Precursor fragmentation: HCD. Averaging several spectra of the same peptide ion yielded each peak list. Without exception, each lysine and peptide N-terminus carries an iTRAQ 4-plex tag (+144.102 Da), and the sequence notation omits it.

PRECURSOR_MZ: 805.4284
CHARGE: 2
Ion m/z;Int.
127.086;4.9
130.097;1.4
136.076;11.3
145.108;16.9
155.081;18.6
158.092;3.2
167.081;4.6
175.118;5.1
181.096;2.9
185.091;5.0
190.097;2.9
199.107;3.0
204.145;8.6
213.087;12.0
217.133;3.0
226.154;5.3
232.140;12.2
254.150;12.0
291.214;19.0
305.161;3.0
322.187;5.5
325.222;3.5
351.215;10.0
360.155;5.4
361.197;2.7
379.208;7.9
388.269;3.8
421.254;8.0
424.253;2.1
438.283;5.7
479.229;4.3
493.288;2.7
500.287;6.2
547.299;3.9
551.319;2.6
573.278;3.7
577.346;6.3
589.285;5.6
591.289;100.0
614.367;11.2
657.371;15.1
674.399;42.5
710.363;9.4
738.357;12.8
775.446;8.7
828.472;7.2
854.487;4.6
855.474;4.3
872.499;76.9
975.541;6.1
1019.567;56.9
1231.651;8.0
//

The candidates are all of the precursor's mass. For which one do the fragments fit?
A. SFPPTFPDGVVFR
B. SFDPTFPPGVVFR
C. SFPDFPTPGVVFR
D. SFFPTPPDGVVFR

Candidate C: SFPDFPTPGVVFR.

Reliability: 99%
Fragment assignments: 175.12 (y(1)), 322.19 (y(2)), 421.25 (y(3)), 577.35 (y(5)), 674.40 (y(6)), 775.45 (y(7)), 872.50 (y(8)), 1019.57 (y(9)), 1231.65 (y(11)), 232.14 (b(1)), 379.21 (b(2)), 591.29 (b(4)), 738.36 (b(5)), 158.09 (y(1)-17), 305.16 (y(2)-17), 657.37 (y(6)-17), 854.49 (y(8)-18), 855.47 (y(8)-17), 361.20 (b(2)-18), 573.28 (b(4)-18), 204.15 (a(1)), 351.22 (a(2)), 710.36 (a(5)), 127.09 (int. PG-28), 155.08 (int. PG), 181.10 (int. PT-18), 185.09 (int. PD-28), 199.11 (int. PT), 213.09 (int. PD), 254.15 (int. PGV), 360.16 (int. FPD), 500.29 (int. PGVVF), 551.32 (int. PTPGVV), 145.11 (tag ion)